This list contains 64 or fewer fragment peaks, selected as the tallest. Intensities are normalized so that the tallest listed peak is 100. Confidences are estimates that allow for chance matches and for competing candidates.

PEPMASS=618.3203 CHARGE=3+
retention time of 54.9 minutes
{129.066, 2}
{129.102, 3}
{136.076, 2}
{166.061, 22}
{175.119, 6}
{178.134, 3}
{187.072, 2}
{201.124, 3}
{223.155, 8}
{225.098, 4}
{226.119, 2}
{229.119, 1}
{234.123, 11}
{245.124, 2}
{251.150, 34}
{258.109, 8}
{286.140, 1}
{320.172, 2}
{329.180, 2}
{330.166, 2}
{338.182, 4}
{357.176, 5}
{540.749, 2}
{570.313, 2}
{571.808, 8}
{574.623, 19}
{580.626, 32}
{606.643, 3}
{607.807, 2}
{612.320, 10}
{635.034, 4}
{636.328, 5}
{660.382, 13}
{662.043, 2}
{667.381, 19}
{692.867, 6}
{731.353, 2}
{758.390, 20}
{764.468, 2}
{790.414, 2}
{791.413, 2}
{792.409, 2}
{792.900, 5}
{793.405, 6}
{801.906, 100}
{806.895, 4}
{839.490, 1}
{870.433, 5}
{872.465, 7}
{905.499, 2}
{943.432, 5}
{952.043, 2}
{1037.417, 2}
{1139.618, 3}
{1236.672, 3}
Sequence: IHSMIENRPDWVLSR (prob. 0.99)
Modified residues: none
Molecular formula: C81H129N25O23S
Theoretical neutral mass: 1851.9414 Da
Explained intensity: 66%
Bond coverage: 9 of 14
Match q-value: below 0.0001
Taxon: Paracoccus denitrificans
Residues whose order the peaks leave open: N7-R8, P9-D10, W11-S14
Interpreted peaks: y1 = 175.12 | int(LS) = 201.12 | a2 = 223.16 | int(HS) = 225.10 | y2-NH3 = 245.12 | b2 = 251.15 | b3-H2O = 320.17 | b3 = 338.18 | int(IEN) = 357.18 | y9++ = 571.81 | y14+++ = 580.63 | parent-H2O+++ = 612.32 | y10++ = 636.33 | y5 = 660.38 | y11++ = 692.87 | b12-NH3++ = 731.35 | y12++ = 758.39 | y13-H2O++ = 792.90 | y13-H2O++ isotope = 793.41 | y13++ = 801.91 | y14++ = 870.43 | y7 = 872.47

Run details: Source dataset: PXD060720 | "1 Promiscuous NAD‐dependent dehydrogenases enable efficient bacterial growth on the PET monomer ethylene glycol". Source species: Paracoccus denitrificans SD1. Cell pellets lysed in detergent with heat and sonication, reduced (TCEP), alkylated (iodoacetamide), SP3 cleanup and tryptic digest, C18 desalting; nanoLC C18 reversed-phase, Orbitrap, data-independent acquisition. The digesting enzyme was trypsin. Fragmentation by HCD; spectra measured on Orbitrap Exploris 480.